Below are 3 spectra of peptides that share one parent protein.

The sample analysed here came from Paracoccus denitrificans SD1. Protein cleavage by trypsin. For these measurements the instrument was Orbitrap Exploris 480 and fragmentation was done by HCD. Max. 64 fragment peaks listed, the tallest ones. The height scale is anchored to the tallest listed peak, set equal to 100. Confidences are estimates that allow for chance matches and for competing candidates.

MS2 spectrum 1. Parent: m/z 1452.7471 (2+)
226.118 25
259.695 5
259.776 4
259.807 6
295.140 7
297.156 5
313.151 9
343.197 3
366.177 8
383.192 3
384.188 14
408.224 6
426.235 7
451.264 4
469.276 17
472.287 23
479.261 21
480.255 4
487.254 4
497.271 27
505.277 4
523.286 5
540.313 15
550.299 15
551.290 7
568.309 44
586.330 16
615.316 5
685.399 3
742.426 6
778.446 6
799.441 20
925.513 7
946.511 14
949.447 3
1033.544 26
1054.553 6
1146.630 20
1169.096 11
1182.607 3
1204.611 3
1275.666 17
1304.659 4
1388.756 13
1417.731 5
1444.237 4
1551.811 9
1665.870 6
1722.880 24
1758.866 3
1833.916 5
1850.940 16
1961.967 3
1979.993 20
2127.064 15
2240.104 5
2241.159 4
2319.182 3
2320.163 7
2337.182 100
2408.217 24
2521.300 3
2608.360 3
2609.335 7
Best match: APQSLAPLFEQGNYLELSFGGVNPTVR
Match probability: 99%
Lower-ranked matches: none in contention
Assignments: int(PQ) at 226.118 | int(PQS-H2O) at 295.140 | b3+ at 297.156 | int(PQS) at 313.151 | b4-H2O+ at 366.177 | b4+ at 384.188 | int(PQSL) at 426.235 | a5+ at 469.276 | y4+ at 472.287 | b5-H2O+ at 479.261 | int(PLFE) at 487.254 | b5+ at 497.271 | a6+ at 540.313 | b6-H2O+ at 550.299 | b6+ at 568.309 | y5+ at 586.330 | int(PLFEQ) at 615.316 | y6+ at 685.399 | y7+ at 742.426 | b8+ at 778.446 | y8+ at 799.441 | b9+ at 925.513 | y9+ at 946.511 | y10+ at 1033.544 | b10+ at 1054.553 | y11+ at 1146.630 | y21++ at 1169.096 | b11+ at 1182.607 | y22++ at 1204.611 | y12+ at 1275.666 | y24++ at 1304.659 | y13+ at 1388.756 | precursor-NH3++ at 1444.237 | y14+ at 1551.811 | y15+ at 1665.870 | y16+ at 1722.880 | b16+ at 1758.866 | y17-NH3+ at 1833.916 | y17+ at 1850.940 | y18-H2O+ at 1961.967 | y18+ at 1979.993 | y19+ at 2127.064 | b22+ at 2319.182 | y21-NH3+ at 2320.163 | y21+ at 2337.182 | y22+ at 2408.217 | y23+ at 2521.300 | y24+ at 2608.360

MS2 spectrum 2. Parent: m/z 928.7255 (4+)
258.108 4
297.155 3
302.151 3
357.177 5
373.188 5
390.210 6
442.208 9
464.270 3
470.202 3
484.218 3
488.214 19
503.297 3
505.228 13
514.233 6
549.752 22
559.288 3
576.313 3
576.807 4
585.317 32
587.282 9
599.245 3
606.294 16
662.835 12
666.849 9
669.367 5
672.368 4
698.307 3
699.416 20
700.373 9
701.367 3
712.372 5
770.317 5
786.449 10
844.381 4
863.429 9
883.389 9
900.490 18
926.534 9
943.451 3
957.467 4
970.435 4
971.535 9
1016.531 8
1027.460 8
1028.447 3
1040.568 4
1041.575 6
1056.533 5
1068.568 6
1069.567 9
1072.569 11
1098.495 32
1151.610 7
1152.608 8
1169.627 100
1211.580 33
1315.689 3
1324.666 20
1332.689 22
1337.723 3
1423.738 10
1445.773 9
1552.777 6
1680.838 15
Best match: HQFNENLSGALIVEQPFGADVLYPTANSPVLGGTR
Match probability: 99%
Lower-ranked matches: none in contention
Assignments: int(EQ) at 258.108 | int(PFG) at 302.151 | int(ENL) at 357.177 | y4-NH3+ at 373.188 | y4+ at 390.210 | b7++ at 442.208 | int(PFGAD) at 488.214 | y5+ at 503.297 | b9-H2O++ at 505.228 | b9++ at 514.233 | b10++ at 549.752 | y12-H2O++ at 576.313 | y12-NH3++ at 576.807 | y12++ at 585.317 | int(PFGADV) at 587.282 | b11++ at 606.294 | b12++ at 662.835 | y13++ at 666.849 | y7+ at 699.416 | b13++ at 712.372 | b6+ at 770.317 | y8+ at 786.449 | y9+ at 900.490 | b8+ at 970.435 | y10+ at 971.535 | y20++ at 1016.531 | b9+ at 1027.460 | y11+ at 1072.569 | b10+ at 1098.495 | y12-H2O+ at 1151.610 | y12-NH3+ at 1152.608 | y12+ at 1169.627 | b11+ at 1211.580 | b12+ at 1324.666 | y13+ at 1332.689 | b13+ at 1423.738 | y14+ at 1445.773 | b14+ at 1552.777 | b15+ at 1680.838

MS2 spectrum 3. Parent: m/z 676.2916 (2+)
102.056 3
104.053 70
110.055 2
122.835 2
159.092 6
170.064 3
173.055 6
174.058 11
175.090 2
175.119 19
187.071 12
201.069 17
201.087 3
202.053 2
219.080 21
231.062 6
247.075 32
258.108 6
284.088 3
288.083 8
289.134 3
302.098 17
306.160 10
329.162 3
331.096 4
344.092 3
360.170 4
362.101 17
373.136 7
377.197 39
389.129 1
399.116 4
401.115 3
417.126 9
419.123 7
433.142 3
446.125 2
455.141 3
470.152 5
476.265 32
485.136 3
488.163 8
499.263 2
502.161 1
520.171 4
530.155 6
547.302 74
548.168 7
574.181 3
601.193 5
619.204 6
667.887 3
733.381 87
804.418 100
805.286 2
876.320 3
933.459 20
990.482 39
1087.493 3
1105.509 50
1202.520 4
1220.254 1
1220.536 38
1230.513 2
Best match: MDDGEAWAVAMR
Match probability: 99%
Lower-ranked matches: none in contention
Assignments: E immonium at 102.056 | M immonium at 104.053 | W immonium at 159.092 | int(DG) at 173.055 | y1+ at 175.119 | int(GE) at 187.071 | int(EA) at 201.087 | a2+ at 219.080 | int(DD) at 231.062 | b2+ at 247.075 | int(GEA) at 258.108 | int(DGE-H2O) at 284.088 | int(DDG) at 288.083 | y2-NH3+ at 289.134 | int(DGE) at 302.098 | y2+ at 306.160 | int(AWA) at 329.162 | b3-H2O+ at 344.092 | y3-NH3+ at 360.170 | b3+ at 362.101 | int(DGEA) at 373.136 | y3+ at 377.197 | b4-H2O+ at 401.115 | int(DDGE) at 417.126 | b4+ at 419.123 | y4+ at 476.265 | a5+ at 520.171 | b5-H2O+ at 530.155 | y5+ at 547.302 | b5+ at 548.168 | b6-H2O+ at 601.193 | b6+ at 619.204 | y6+ at 733.381 | y7+ at 804.418 | b7+ at 805.286 | b8+ at 876.320 | y8+ at 933.459 | y9+ at 990.482 | y10-H2O+ at 1087.493 | y10+ at 1105.509 | y11-H2O+ at 1202.520 | y11+ at 1220.536

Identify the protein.
Membrane protein involved in aromatic hydrocarbon degradation (Pden_0590, A1AZK8).

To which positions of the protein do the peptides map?
APQSLAPLFEQGNYLELSFGGVNPTVR (26-52), HQFNENLSGALIVEQPFGADVLYPTANSPVLGGTR (77-111), MDDGEAWAVAMR (369-380).

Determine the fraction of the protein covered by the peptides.
A total of 74 of 385 residues (19%).